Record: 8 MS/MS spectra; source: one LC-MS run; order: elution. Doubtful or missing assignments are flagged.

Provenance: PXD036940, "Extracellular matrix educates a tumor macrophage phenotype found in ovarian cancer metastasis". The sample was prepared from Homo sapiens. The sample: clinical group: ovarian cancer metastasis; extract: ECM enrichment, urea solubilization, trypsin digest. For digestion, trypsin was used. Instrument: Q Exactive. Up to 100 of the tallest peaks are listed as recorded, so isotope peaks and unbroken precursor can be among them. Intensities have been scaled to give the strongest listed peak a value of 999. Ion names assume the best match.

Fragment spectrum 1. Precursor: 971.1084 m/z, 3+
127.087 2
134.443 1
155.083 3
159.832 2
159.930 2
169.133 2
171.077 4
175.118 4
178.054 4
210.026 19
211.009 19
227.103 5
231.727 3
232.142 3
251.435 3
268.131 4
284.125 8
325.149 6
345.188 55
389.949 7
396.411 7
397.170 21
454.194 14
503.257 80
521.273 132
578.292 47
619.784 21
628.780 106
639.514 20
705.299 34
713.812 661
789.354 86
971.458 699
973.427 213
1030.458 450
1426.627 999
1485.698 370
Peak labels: 127.087 is a2, 155.083 is b2, 171.077 is int P[Oxidation]G, 175.118 is y1, 227.103 is int PE, 232.142 is y2, 268.131 is b3, 284.125 is int GPE, 325.149 is b4, 345.188 is y3, 397.170 is int EP[Oxidation]GP, 454.194 is int P[Oxidation]GPEG, 503.257 is y5, 521.273 is b6, 578.292 is b7, 628.780 is y13++, 705.299 is y15-NH3++, 713.812 is y15++, 789.354 is y8, 973.427 is y10, 1030.458 is y11, 1426.627 is y15, 1485.698 is b17
Putative IDs: {"GPP[Oxidation]GPVGP[Oxidation]PGSNGPVGEP[Oxidation]GPEGP[Oxidation]AGNDGTP[Oxidation]GR": "outside chance", "GP[Oxidation]PGPVGPP[Oxidation]GSNGPVGEP[Oxidation]GPEGP[Oxidation]AGNDGTP[Oxidation]GR": "outside chance"}
Measured neutral mass: 2910.303 Da

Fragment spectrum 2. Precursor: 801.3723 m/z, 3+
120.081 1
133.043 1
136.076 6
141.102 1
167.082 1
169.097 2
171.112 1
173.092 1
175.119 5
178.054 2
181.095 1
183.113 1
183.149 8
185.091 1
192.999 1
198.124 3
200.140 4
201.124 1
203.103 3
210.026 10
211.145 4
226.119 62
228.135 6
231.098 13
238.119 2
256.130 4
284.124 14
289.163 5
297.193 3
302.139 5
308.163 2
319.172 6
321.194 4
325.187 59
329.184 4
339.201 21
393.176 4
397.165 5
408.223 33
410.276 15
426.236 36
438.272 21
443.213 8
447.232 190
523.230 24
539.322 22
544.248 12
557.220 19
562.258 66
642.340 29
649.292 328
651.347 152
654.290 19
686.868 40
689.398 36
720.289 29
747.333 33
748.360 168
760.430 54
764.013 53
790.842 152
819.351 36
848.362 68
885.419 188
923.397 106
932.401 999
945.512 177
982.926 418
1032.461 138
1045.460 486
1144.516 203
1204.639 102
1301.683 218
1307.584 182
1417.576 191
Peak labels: 133.043 is imm. C(cam), 136.076 is imm. Y, 141.102 is int PA-CO, 169.097 is int PA, 175.119 is y1, 183.113 is int VT-H2O, 183.149 is a2, 198.124 is int PQ-CO, 200.140 is int QV-CO, 201.124 is int VT, 211.145 is b2, 226.119 is int PQ, 228.135 is int QV, 284.124 is int PAD, 319.172 is y3, 321.194 is b3-H2O, 325.187 is int PQV, 329.184 is int QVT, 339.201 is b3, 397.165 is int VC[Carbamidomethyl]H, 410.276 is a4, 426.236 is int PQVT, 438.272 is b4, 443.213 is y9++, 447.232 is y5, 523.230 is y10++, 539.322 is b5, 544.248 is y6-H2O, 557.220 is int PADSGE, 562.258 is y6, 649.292 is y7, 654.290 is y12++, 689.398 is b7-H2O, 747.333 is y14++, 748.360 is y8, 790.842 is y15++, 848.362 is y16++, 885.419 is y9, 923.397 is y18-H2O++, 932.401 is y18++, 982.926 is y19++, 1032.461 is y20++, 1045.460 is y10, 1144.516 is y11, 1307.584 is y12
Putative IDs: {"IPQVTPADSGEYVC[Carbamidomethyl]HVSN[Deamidated]GAGSR": "secure"}
Calculated mass: 2401.0968 Da; Intensity explained: 78%; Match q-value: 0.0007; Species: Homo sapiens; Measured neutral mass: 2401.095 Da

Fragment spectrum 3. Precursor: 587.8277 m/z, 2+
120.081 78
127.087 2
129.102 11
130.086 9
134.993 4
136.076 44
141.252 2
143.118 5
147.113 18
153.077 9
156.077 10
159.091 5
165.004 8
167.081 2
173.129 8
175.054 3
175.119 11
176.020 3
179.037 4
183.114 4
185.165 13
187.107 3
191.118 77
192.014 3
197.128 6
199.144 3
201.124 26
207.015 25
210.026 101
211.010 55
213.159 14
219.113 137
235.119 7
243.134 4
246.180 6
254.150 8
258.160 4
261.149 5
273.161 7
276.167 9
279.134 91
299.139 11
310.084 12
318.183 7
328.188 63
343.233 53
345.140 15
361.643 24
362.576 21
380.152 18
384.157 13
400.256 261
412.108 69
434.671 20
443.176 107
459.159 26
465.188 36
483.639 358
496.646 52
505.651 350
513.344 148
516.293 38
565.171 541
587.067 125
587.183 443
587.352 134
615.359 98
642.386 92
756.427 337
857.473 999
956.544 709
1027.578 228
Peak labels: 120.081 is imm. F, 129.102 is y1-H2O, 130.086 is y1-NH3, 147.113 is y1, 173.129 is int VT-CO, 183.114 is int VT-H2O, 191.118 is a2, 197.128 is int PV, 201.124 is int VT, 219.113 is b2, 243.134 is int Q[Deamidated]I, 246.180 is y2, 254.150 is int GPV, 318.183 is b3, 343.233 is y3, 345.140 is int TNQ[Deamidated], 400.256 is y4, 513.344 is y5, 642.386 is y6, 756.427 is y7, 857.473 is y8, 956.544 is y9, 1027.578 is y10
Putative IDs: {"FAVTNQ[Deamidated]IGPVK": "probable"}
Calculated mass: 1173.6394 Da; Intensity explained: 52%; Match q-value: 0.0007; Species: Homo sapiens; Measured neutral mass: 1173.641 Da

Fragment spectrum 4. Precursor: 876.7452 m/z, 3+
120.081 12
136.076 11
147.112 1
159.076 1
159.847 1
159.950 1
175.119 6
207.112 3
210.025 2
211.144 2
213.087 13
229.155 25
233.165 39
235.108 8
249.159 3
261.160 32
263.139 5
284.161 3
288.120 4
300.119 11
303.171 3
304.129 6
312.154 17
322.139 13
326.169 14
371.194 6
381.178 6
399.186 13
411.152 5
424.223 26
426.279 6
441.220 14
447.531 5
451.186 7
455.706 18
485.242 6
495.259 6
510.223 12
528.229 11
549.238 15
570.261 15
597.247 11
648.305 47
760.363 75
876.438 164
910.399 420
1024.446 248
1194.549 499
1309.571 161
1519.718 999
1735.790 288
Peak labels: 120.081 is imm. F, 136.076 is imm. Y, 159.076 is int AS, 175.119 is y1, 207.112 is int YA-CO, 211.144 is int PI, 213.087 is int PD, 233.165 is a2, 235.108 is int YA, 261.160 is b2, 300.119 is int SPD, 304.129 is int YAS-H2O, 312.154 is int PDV, 322.139 is int YAS, 326.169 is int PID, 399.186 is int SPDV, 424.223 is b3, 441.220 is y3, 455.706 is y7++, 495.259 is b4, 528.229 is int PDVSE, 570.261 is y4, 760.363 is y13++, 910.399 is y7, 1024.446 is y8, 1194.549 is y10, 1309.571 is y11, 1519.718 is y13, 1735.790 is y15
Putative IDs: {"FLYASPDVSEPIDGLNPNEEEHR": "probable"}
Calculated mass: 2627.2140 Da; Intensity explained: 90%; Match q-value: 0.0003; Species: Homo sapiens; Measured neutral mass: 2627.214 Da

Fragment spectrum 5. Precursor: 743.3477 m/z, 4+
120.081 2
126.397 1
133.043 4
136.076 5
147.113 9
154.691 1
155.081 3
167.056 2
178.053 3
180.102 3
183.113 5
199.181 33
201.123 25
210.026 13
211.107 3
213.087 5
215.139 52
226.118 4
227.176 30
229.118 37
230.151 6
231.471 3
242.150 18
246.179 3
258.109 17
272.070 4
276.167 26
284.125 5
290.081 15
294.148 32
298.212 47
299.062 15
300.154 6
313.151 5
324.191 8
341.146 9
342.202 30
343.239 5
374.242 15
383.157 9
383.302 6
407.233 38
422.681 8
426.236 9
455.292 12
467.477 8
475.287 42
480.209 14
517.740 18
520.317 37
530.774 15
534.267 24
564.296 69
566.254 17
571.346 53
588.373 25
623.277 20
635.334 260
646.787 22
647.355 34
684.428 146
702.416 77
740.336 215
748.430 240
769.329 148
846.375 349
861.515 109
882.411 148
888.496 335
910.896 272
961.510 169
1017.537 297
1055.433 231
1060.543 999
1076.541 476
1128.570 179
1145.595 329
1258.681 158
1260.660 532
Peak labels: 133.043 is imm. C(cam), 147.113 is y1, 155.081 is b2, 230.151 is y2-CH4SO, 284.125 is b3, 294.148 is y2, 313.151 is a4, 341.146 is b4, 342.202 is int ILD, 383.157 is int P[Oxidation]GPD, 407.233 is y3, 480.209 is int PP[Oxidation]GPD, 520.317 is y4, 566.254 is b6, 571.346 is y5-CH4SO, 623.277 is b7, 646.787 is b14-NH3++, 684.428 is y6-CH4SO, 740.336 is b16++, 748.430 is y6, 846.375 is b18++, 861.515 is y7, 910.896 is b19++, 1055.433 is b21++
Putative IDs: {"GPEGPQGPP[Oxidation]GHQGPP[Oxidation]GPDEC[Carbamidomethyl]EILDIIM[Oxidation]K": "outside chance"}
Measured neutral mass: 2969.362 Da

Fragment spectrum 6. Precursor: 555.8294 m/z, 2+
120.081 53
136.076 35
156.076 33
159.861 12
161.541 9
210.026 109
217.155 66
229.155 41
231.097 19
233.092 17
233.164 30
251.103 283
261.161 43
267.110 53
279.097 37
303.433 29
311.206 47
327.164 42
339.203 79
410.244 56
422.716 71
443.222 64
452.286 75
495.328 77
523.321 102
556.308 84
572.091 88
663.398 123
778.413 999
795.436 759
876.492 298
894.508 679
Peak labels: 217.155 is y2, 311.206 is a4, 339.203 is b4, 452.286 is b5, 495.328 is a6, 523.321 is b6, 778.413 is b9-NH3, 795.436 is b9, 876.492 is b10-H2O, 894.508 is b10
Putative IDs: {"LGPALATGNVVV": "favoured"}
Measured neutral mass: 1109.644 Da

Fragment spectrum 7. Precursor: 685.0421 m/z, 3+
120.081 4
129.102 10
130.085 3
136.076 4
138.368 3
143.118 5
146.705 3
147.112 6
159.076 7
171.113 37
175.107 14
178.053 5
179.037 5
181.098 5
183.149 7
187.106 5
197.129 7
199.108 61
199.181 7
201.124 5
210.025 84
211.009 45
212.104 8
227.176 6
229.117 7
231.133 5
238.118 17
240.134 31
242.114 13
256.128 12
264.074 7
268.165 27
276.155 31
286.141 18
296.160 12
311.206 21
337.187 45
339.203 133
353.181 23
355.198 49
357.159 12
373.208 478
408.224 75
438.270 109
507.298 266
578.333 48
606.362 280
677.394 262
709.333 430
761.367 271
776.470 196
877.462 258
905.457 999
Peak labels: 143.118 is a2, 171.113 is b2, 175.107 is y2, 212.104 is int GPG, 238.118 is int PTG-H2O, 240.134 is int APA, 256.128 is int PTG, 268.165 is b3, 276.155 is y3, 296.160 is int PPT, 311.206 is a4, 337.187 is int APAP, 339.203 is b4, 353.181 is int PPTG, 355.198 is y4-H2O, 357.159 is int PGMA, 373.208 is y4, 408.224 is int PAPAA, 438.270 is int PAAVV, 507.298 is b6, 578.333 is b7, 677.394 is b8, 776.470 is b9
Putative IDs: {"VAPAPAAVVPPTGPGMAPVPTGV": "probable"}
Calculated mass: 2052.1078 Da; Intensity explained: 43%; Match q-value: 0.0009; Species: Homo sapiens; Measured neutral mass: 2052.104 Da

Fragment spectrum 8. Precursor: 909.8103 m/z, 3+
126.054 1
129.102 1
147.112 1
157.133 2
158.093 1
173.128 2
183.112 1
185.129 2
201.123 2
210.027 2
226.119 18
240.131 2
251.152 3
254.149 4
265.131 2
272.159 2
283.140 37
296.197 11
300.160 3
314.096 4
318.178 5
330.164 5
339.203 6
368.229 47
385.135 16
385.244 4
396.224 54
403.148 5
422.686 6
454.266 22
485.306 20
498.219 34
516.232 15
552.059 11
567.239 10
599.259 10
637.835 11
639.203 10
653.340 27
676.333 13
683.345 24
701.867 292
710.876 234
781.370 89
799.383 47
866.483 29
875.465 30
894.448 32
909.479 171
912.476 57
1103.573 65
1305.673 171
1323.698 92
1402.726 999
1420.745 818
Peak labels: 129.102 is y1-H2O, 147.112 is y1, 157.133 is a2, 173.128 is int SI-CO, 183.112 is int SI-H2O, 185.129 is b2, 201.123 is int SI, 226.119 is int PQ, 251.152 is int LH, 272.159 is a3, 283.140 is int PQG, 314.096 is int DTN[Ammonia-loss], 318.178 is y3, 339.203 is int IPQ, 385.135 is int ADTN[Ammonia-loss], 396.224 is int IPQG, 498.219 is b5, 653.340 is y12-H2O++, 683.345 is y6, 701.867 is y13-H2O++, 710.876 is y13++, 781.370 is b8-H2O, 799.383 is b8, 912.476 is b9, 1305.673 is y12-H2O, 1323.698 is y12, 1402.726 is y13-H2O, 1420.745 is y13
Putative IDs: {"IADTN[Ammonia-loss]ITSIPQGLPPSLTELHLDGNK": "outside chance"}
Measured neutral mass: 2726.409 Da